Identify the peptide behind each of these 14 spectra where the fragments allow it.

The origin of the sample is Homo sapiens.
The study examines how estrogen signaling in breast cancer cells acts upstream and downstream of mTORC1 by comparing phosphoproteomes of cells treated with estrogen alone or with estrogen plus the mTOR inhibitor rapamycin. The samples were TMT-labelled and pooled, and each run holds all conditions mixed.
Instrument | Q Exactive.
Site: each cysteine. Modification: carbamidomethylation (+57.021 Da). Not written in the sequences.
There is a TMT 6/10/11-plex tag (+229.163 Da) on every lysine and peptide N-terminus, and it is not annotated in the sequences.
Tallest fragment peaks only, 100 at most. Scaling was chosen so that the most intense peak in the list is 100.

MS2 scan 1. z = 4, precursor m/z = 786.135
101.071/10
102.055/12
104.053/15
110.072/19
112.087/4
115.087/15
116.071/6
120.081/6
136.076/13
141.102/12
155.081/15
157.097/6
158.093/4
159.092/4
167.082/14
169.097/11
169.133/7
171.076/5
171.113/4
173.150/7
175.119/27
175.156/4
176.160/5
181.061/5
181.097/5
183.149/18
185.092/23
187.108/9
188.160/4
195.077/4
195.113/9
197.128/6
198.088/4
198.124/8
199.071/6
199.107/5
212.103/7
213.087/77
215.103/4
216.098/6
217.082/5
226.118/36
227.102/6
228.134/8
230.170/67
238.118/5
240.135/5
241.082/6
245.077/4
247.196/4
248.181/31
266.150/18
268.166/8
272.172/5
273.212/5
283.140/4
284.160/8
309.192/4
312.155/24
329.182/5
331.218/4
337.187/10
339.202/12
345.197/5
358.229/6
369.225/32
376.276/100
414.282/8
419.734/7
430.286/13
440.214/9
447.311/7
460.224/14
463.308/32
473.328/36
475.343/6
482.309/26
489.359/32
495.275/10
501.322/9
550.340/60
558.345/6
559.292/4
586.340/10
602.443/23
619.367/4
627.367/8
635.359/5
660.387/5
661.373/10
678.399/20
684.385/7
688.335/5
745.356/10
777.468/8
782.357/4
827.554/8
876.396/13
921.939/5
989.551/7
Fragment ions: none made
Candidate sequences: none found

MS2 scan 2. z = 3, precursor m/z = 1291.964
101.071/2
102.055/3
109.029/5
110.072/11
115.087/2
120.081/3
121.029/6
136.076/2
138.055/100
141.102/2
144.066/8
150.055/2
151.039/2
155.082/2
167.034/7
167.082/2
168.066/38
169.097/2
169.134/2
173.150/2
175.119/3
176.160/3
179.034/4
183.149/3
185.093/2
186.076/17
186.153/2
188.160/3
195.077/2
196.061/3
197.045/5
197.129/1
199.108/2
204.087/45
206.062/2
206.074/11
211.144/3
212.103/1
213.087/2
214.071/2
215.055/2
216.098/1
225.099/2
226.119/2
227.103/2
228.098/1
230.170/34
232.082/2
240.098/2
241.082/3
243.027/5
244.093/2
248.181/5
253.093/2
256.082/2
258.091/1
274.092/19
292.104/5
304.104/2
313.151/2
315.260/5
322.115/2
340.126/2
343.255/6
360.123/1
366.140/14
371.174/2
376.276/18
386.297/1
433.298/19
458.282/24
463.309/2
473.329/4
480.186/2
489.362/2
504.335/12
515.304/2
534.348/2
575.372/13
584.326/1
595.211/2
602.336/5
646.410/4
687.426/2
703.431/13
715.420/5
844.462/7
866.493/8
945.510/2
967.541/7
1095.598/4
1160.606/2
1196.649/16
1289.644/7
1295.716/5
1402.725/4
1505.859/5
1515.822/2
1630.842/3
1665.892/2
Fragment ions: none made
Candidate sequences: unidentified

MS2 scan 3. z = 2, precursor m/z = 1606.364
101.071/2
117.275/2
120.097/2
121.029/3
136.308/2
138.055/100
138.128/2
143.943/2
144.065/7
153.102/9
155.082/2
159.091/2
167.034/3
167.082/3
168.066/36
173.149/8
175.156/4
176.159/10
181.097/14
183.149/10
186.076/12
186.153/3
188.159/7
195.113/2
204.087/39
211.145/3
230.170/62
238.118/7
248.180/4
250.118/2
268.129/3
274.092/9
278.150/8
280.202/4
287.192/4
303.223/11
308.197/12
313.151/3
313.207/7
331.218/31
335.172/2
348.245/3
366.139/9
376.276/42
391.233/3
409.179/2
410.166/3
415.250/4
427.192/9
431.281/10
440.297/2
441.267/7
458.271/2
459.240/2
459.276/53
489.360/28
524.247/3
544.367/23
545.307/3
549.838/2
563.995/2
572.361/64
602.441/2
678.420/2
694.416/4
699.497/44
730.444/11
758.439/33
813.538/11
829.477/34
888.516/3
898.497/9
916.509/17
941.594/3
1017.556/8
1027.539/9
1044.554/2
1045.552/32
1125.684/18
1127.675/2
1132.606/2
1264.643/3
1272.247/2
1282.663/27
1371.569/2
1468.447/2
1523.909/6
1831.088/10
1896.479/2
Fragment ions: none made
Candidate sequences: none found

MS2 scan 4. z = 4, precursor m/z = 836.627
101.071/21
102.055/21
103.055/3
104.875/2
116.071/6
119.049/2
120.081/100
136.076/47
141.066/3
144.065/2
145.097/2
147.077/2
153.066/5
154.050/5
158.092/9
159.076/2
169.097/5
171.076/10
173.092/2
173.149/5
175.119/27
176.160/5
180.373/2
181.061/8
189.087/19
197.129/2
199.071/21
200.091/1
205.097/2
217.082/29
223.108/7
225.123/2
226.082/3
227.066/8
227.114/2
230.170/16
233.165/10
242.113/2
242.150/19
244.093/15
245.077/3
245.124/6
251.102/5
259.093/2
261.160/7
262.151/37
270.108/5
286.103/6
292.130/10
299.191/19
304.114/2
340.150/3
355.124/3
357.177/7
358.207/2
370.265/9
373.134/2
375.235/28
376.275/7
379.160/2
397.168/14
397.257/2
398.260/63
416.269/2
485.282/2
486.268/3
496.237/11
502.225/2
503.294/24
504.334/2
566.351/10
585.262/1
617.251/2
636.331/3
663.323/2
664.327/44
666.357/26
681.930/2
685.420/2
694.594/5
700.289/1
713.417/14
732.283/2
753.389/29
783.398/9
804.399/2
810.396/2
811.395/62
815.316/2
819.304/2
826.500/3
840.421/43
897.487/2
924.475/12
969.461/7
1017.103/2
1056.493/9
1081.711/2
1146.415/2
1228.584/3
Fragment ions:
175.119 y1 +R
262.151 y2 +S
375.235 y3 +L
503.294 y4 +Q
666.357 y5 +Y
753.389 y6 +S
840.421 y7 +S
969.461 y8 +E
1056.493 y9 +S
1228.584 y11 +TA
397.168 b1 +S[Phospho]
496.237 b2 +V
664.327 b4 +PA
811.395 b5 +F
924.475 b6 +L
158.092 y1-NH3
245.124 y2-NH3
358.207 y3-NH3
485.282 y4-H2O
486.268 y4-NH3
398.260 b2-H3PO4
566.351 b4-H3PO4
713.417 b5-H3PO4
826.500 b6-H3PO4
636.331 a4
783.398 a5
141.066 int. AS-H2O
145.097 int. TA-CO
159.076 int. AS
169.097 int. PA
173.092 int. TA
189.087 int. ES-CO
197.129 int. VP
199.071 int. ES-H2O
217.082 int. ES
223.108 int. SY-CO
227.066 int. DE-H2O
233.165 int. FL-CO
242.150 int. LQ
244.093 int. QD
245.077 int. DE
251.102 int. SY
261.160 int. FL
286.103 int. SES-H2O
292.130 int. YQ
304.114 int. SES
355.124 int. QDE-H2O
357.177 int. LQD
373.134 int. QDE
379.160 int. SYQ
502.225 int. DRET
101.071 imm. Q
102.055 imm. E
120.081 imm. F
136.076 imm. Y
230.170 whole tag
Candidate sequences:
  S[Phospho]VPAFLQDESDDRETDTASESSYQLSR at M+1 - 99%
Monoisotopic mass: 3341.4776 Da
Intensity explained: 86%
Backbone bonds with an ion: 15 of 26
From protein: Synaptotagmin-like protein 2 (SYTL2, Q9HCH5)
Residues: 562-588

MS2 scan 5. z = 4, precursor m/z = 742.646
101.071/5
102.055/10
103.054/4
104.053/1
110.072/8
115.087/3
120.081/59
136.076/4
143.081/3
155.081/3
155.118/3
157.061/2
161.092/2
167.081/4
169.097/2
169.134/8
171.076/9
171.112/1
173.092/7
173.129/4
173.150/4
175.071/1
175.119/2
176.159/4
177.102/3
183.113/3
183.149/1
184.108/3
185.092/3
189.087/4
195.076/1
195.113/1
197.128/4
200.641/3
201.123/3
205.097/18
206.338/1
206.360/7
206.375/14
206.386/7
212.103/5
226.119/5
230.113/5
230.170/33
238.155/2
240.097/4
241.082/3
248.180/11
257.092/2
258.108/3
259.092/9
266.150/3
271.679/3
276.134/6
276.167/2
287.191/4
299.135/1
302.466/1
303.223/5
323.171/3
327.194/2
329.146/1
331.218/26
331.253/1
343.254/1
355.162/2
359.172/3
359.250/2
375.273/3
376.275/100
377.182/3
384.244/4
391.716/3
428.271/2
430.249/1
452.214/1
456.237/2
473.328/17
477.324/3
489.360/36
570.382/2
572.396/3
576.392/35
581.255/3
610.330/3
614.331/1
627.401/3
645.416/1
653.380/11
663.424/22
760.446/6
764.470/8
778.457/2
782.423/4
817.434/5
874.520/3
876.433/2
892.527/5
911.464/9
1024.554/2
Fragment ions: none made
Candidate sequences: no confident match

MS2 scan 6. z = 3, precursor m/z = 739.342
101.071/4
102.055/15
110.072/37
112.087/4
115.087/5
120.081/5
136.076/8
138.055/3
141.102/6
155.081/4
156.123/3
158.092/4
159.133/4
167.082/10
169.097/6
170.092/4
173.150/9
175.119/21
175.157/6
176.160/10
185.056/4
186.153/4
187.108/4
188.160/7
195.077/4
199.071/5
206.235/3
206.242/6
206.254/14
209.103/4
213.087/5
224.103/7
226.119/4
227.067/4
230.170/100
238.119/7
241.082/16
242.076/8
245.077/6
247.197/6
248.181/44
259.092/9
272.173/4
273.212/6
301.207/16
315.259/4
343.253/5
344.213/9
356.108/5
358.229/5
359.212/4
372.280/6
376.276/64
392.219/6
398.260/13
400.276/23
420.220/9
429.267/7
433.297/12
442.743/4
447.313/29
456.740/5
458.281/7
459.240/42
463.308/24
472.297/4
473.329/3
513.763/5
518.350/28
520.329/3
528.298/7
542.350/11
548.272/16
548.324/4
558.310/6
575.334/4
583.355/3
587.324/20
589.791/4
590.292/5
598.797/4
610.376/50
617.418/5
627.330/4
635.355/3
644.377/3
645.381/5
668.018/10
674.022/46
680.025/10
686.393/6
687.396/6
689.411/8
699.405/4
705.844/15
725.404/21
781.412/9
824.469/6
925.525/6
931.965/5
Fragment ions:
376.276 y1 +K
463.308 y2 +S
610.376 y3 +F
725.404 y4 +D
824.469 y5 +V
925.525 y6 +T
344.213 b1 +N
459.240 b2 +D
558.310 b3 +V
627.330 b4-H3PO4
392.219 b5-H3PO4++
456.740 b6-H3PO4++
513.763 b7-H3PO4++
102.055 imm. E
112.087 imm. R-NH3
120.081 imm. F
230.170 whole tag
Candidate sequences:
  NDVS[Phospho]RENS[Phospho]TVDFSK - 90%
  NDVS[Phospho]RENST[Phospho]VDFSK - 10%
Monoisotopic mass: 2214.9965 Da
Intensity explained: 34%
Backbone bonds with an ion: 9 of 13
From protein: Sodium-driven chloride bicarbonate exchanger (SLC4A10, Q6U841)
Residues: 273-286

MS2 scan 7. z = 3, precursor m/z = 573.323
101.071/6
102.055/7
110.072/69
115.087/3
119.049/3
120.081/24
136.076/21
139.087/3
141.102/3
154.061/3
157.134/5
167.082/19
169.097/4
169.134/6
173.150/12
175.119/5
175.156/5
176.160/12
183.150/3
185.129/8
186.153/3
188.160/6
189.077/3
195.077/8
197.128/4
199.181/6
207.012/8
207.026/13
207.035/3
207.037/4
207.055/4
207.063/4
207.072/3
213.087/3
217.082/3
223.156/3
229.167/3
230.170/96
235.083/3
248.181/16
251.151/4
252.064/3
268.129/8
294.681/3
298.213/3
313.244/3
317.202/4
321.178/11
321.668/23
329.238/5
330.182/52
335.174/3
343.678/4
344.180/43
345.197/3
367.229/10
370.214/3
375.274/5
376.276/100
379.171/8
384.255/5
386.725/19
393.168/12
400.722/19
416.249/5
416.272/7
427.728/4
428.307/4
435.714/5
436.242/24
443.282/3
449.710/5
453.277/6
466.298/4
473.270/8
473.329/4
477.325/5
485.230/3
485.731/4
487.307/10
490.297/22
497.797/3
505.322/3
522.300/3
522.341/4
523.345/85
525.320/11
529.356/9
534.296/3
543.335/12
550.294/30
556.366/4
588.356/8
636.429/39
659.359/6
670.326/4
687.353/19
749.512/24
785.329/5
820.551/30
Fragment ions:
376.276 y1 +K
523.345 y2 +F
636.429 y3 +I
749.512 y4 +L
820.551 y5 +A
367.229 b1 +H
785.329 b4 +S[Phospho]NH
393.168 b4++
449.710 b5++ +L
485.230 b6++ +A
550.294 b3-H3PO4
687.353 b4-H3PO4
344.180 b4-H3PO4++
400.722 b5-H3PO4++
157.134 int. LA-CO
185.129 int. LA
223.156 int. HL-CO
251.151 int. HL
298.213 int. LAL
110.072 imm. H
120.081 imm. F
230.170 whole tag
Candidate sequences:
  HS[Phospho]NHLALIFK - 99%
Monoisotopic mass: 1716.9482 Da
Intensity explained: 53%
Backbone bonds with an ion: 7 of 9
From protein: Mitogen-activated protein kinase kinase kinase 1 (MAP3K1, Q13233)
Residues: 1454-1463

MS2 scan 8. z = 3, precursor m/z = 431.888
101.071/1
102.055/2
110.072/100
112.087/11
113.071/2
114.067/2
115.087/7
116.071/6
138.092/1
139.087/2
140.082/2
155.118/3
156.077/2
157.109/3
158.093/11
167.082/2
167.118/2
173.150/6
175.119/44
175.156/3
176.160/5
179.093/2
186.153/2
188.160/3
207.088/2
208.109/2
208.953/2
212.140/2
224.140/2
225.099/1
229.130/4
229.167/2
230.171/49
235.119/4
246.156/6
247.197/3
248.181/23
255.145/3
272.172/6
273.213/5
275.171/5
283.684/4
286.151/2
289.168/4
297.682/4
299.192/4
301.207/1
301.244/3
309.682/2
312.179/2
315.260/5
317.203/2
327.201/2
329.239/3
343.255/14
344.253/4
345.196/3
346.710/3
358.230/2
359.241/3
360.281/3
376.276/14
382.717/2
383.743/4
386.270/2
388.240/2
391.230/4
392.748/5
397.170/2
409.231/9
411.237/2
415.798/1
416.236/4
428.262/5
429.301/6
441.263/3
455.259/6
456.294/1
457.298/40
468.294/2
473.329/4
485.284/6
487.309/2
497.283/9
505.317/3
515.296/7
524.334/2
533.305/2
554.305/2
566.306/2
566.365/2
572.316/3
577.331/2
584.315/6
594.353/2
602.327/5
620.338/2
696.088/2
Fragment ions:
175.119 y1 +R
246.156 y2 +A
359.241 y3 +L
343.255 b1 +I
457.298 b2 +N
594.353 b3 +H
297.682 b3++
157.109 y1-H2O
158.093 y1-NH3
229.130 y2-NH3
428.262 y4-H3PO4
515.296 y5-H3PO4
602.327 y6-H3PO4
577.331 b3-NH3
289.168 b3-NH3++
315.260 a1
429.301 a2
566.365 a3
207.088 int. HS-H2O
225.099 int. HS
110.072 imm. H
112.087 imm. R-NH3
230.171 whole tag
344.253 b1 isotope
Candidate sequences:
  INHSSS[Phospho]LAR - 40%
  INHS[Phospho]SSLAR - 40%
  INHSS[Phospho]SLAR - 20%
From protein: Protein furry homolog-like (FRYL, O94915)
Residues: 1967-1975

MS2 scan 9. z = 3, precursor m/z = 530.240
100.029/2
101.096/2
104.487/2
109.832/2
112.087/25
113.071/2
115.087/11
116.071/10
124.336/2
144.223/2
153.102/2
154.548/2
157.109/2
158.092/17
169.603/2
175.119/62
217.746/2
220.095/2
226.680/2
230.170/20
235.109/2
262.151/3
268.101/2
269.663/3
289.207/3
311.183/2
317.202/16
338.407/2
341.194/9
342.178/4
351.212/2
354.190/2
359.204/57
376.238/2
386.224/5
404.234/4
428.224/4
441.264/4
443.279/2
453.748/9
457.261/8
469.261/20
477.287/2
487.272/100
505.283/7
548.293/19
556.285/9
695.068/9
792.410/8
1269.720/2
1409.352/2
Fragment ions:
175.119 y1 +R
262.151 y2 +S
359.204 y3 +P
317.202 b1 +S
404.234 b2 +S
157.109 y1-H2O
158.092 y1-NH3
341.194 y3-H2O
342.178 y3-NH3
428.224 y4-H3PO4
556.285 y5-H3PO4
453.748 y8-H3PO4++
386.224 b2-H2O
487.272 b3-H3PO4
289.207 a1
376.238 a2
351.212 int. PPR
112.087 imm. R-NH3
230.170 whole tag
Candidate sequences:
  SST[Phospho]PPRQS[Phospho]PSR - 95%
Monoisotopic mass: 1587.7010 Da
Intensity explained: 71%
Backbone bonds with an ion: 5 of 10
From protein: Serine/arginine repetitive matrix protein 2 (SRRM2, Q9UQ35)
Residues: 901-911

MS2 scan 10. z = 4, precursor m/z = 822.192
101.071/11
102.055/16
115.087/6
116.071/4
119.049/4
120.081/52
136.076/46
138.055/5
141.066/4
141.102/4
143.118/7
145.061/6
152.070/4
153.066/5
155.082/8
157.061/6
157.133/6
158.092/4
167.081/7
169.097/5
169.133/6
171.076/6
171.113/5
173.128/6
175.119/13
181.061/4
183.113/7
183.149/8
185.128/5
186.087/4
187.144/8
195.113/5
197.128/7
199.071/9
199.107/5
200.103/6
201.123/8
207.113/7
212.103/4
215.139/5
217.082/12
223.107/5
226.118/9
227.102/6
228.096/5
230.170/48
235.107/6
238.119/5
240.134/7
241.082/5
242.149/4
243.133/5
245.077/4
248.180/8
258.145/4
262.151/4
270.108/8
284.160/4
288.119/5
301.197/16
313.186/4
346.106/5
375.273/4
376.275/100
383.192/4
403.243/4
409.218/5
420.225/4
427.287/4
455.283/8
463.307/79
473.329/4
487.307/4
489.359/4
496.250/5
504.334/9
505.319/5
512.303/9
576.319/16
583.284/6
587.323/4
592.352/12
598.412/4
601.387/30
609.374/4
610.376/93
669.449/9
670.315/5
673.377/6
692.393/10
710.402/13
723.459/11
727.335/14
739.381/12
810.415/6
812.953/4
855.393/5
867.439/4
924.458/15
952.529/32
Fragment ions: none made
Candidate sequences: no confident match

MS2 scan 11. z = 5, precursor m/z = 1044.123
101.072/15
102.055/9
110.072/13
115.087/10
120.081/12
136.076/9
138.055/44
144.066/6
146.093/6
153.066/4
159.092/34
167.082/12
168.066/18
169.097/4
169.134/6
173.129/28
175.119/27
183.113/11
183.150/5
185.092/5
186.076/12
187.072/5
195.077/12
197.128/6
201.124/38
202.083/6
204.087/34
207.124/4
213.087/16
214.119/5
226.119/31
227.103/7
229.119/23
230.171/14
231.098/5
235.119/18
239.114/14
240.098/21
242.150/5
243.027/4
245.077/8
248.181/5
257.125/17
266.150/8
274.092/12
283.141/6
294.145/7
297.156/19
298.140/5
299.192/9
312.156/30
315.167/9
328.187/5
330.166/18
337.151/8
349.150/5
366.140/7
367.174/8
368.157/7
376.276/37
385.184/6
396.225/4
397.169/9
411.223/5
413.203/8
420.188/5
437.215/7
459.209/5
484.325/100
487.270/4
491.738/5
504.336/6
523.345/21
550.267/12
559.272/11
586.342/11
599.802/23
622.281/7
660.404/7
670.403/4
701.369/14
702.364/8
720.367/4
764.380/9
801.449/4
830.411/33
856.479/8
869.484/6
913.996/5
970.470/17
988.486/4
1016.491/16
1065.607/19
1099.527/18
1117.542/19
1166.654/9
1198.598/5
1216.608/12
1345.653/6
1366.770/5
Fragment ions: none made
Candidate sequences: unknown

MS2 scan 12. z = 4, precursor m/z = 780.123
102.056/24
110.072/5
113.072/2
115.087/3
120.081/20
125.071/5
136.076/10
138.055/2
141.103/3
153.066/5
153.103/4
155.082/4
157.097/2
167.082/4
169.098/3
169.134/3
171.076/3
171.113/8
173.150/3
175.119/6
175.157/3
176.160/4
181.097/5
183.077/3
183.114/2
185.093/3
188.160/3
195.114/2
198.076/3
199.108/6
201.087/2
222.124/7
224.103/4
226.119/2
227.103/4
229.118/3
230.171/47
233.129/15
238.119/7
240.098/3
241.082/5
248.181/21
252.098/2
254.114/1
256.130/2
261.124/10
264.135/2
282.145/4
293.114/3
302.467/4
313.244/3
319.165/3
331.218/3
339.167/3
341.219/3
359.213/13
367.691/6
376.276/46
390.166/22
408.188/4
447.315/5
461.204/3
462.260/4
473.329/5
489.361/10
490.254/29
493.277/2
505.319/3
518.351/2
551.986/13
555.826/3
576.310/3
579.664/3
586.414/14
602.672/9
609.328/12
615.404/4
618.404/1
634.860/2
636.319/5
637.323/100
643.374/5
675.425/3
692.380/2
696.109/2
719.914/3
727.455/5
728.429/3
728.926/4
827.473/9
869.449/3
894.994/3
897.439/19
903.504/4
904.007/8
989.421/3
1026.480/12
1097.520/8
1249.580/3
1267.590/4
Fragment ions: none made
Candidate sequences: none found

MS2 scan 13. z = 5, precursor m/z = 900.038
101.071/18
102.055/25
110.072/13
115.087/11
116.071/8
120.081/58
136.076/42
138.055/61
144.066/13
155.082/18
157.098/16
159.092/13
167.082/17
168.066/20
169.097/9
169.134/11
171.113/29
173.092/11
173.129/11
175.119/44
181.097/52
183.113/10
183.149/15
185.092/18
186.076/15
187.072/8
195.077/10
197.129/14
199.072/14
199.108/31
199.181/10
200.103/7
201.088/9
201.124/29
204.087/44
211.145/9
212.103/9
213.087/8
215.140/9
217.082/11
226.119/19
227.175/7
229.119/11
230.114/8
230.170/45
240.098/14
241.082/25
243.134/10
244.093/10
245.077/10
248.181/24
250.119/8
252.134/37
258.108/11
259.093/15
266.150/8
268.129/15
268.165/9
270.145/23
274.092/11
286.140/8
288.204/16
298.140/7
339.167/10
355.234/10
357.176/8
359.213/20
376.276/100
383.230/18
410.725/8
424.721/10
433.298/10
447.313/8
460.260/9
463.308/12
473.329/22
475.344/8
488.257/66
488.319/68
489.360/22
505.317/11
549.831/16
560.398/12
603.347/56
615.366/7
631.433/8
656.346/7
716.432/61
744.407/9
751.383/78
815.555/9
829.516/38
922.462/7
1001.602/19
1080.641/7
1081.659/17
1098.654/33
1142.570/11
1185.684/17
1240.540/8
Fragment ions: none made
Candidate sequences: no reliable match

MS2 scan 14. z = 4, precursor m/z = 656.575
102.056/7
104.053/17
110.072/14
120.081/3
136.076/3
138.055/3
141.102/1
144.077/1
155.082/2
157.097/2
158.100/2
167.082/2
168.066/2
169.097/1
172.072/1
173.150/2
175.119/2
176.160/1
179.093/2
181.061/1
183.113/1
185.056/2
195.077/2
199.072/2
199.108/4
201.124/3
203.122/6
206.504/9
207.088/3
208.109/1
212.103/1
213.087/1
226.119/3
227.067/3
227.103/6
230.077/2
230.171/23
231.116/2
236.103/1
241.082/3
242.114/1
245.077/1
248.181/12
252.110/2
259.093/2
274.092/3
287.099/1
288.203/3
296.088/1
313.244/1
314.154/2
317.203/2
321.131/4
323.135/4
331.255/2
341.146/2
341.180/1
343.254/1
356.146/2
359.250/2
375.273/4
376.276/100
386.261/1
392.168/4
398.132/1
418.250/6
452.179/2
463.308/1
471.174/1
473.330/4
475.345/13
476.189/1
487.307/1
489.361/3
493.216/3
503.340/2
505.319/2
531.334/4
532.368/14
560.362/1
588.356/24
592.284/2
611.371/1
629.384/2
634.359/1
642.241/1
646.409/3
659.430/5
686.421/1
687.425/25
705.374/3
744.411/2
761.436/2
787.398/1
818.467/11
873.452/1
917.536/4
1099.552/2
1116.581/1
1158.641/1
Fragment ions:
376.276 y1 +K
475.345 y2 +V
532.368 y3 +G
646.409 y4 +N
761.436 y5 +D
1116.581 y8 +PEE
317.203 b1 +S
418.250 b2 +T
531.334 b3 +I
588.356 b4 +G
687.425 b5 +V
818.467 b6 +M
917.536 b7 +V
359.250 y1-NH3
629.384 y4-NH3
744.411 y5-NH3
873.452 y6-NH3
1099.552 y8-NH3
1158.641 b10-H3PO4
705.374 b12-H3PO4++
503.340 a3
560.362 a4
659.430 a5
144.077 int. NG-CO
157.097 int. GV
172.072 int. NG
183.113 int. VT-H2O
199.108 int. PE-CO
201.124 int. VT
203.122 int. VM-CO
212.103 int. NP
227.067 int. ED-H2O
227.103 int. PE
230.077 int. DN
231.116 int. VM
241.082 int. EE-H2O
245.077 int. ED
252.110 int. HN
259.093 int. EE
287.099 int. DNG
323.135 int. NPE-H2O
341.146 int. NPE
356.146 int. PEE
471.174 int. PEED
642.241 int. PEEDNG
102.056 imm. E
104.053 imm. M
110.072 imm. H
230.171 whole tag
Candidate sequences:
  STIGVMVTAS[Phospho]HNPEEDNGVK - 65%
  STIGVMVT[Phospho]ASHNPEEDNGVK - 35%
From protein: Phosphoacetylglucosamine mutase (PGM3, O95394)
Residues: 55-74